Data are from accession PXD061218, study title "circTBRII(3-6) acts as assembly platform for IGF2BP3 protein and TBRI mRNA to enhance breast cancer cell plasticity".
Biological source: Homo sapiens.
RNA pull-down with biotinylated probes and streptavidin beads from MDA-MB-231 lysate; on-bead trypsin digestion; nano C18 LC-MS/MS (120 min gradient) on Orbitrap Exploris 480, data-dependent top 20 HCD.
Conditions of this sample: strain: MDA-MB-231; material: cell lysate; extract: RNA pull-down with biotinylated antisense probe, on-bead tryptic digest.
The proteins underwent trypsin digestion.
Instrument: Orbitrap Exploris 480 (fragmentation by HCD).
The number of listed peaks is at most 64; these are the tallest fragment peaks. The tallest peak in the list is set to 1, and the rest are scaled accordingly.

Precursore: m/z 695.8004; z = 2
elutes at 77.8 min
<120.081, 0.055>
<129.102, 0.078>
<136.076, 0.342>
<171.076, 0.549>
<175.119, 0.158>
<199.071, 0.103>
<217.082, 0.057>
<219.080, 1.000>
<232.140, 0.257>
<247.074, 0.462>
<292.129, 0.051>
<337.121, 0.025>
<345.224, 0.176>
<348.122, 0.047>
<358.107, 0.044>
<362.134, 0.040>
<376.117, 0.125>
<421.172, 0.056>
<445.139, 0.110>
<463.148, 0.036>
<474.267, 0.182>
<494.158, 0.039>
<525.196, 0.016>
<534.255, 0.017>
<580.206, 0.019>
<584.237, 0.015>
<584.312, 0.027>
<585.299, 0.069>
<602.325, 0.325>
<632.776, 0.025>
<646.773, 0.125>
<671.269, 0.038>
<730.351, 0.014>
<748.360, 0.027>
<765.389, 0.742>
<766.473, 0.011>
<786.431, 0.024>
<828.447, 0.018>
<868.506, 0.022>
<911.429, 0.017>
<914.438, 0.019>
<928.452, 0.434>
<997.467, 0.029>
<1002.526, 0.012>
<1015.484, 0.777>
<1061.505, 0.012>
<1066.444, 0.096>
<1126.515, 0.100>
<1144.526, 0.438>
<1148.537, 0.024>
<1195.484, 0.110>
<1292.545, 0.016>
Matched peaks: 136.08 [Imm-Y] | 175.12 [y1] | 199.07 [ES-H2O internal] | 217.08 [ES internal] | 219.08 [a2] | 232.14 [y2] | 247.07 [b2] | 292.13 [YQ internal] | 345.22 [y3] | 348.12 [a3] | 358.11 [b3-H2O] | 376.12 [b3] | 421.17 [YQE internal] | 445.14 [b4-H2O] | 463.15 [b4] | 474.27 [y4] | 534.26 [YQEI internal] | 584.24 [YYQE internal] | 584.31 [y5-H2O] | 585.30 [y5-NH3] | 602.33 [y5] | 748.36 [y6-NH3] | 765.39 [y6] | 911.43 [y7-NH3] | 928.45 [y7] | 997.47 [y8-H2O] | 1015.48 [y8] | 1126.52 [y9-H2O] | 1144.53 [y9]
Top candidate: DMESYYQEIGR [99%]
Modified residues: none
Elemental formula: C59H87N15O22S
Precursor mass error: -0.6 ppm
Protein's organism: Homo sapiens
Residues whose order the peaks leave open: D1-M2